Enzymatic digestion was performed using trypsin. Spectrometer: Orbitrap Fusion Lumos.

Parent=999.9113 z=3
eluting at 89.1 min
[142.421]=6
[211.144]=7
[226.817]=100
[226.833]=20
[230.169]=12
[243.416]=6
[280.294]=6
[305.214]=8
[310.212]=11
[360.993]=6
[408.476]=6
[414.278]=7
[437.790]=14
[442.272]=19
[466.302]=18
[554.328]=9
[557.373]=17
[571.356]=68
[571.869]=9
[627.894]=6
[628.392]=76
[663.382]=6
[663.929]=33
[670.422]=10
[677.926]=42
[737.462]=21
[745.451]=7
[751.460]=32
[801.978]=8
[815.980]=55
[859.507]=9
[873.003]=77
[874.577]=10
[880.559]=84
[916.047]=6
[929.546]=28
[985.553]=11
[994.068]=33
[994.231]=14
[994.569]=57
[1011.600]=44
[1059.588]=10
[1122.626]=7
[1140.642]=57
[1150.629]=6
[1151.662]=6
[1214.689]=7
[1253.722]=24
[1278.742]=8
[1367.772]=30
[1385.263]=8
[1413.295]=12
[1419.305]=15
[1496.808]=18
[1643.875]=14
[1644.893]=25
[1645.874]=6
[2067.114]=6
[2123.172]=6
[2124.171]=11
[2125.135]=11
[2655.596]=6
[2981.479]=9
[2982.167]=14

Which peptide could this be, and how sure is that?
[TMTpro]-HK[TMTpro]GPLNVFENIEMPLVPVLSR
Certainty: 0.99
Lower-ranked matches: nothing close

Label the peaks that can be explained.
- internal-PL, 211.14
- whole tag, 305.21
- internal-PLV, 310.21
- a1, 414.28
- b2^2+, 437.79
- b1, 442.27
- b3^2+, 466.30
- y5-17, 554.33
- y5, 571.36
- b6^2+, 628.39
- y6, 670.42
- b7^2+, 677.93
- b8^2+, 751.46
- b9^2+, 815.98
- b10^2+, 873.00
- b2, 874.58
- y8, 880.56
- b11^2+, 929.55
- y17^2+, 985.55
- b12^2+, 994.07
- parent-17^3+, 994.23
- y9-17, 994.57
- y9, 1011.60
- b13^2+, 1059.59
- y10-18, 1122.63
- y10, 1140.64
- y11, 1253.72
- y20^2+, 1278.74
- y12, 1367.77
- y13, 1496.81
- y14, 1643.88
- y18, 2067.11
- y19, 2124.17

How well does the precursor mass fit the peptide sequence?
The calculated m/z is 999.9116, so the error is -0.3 ppm.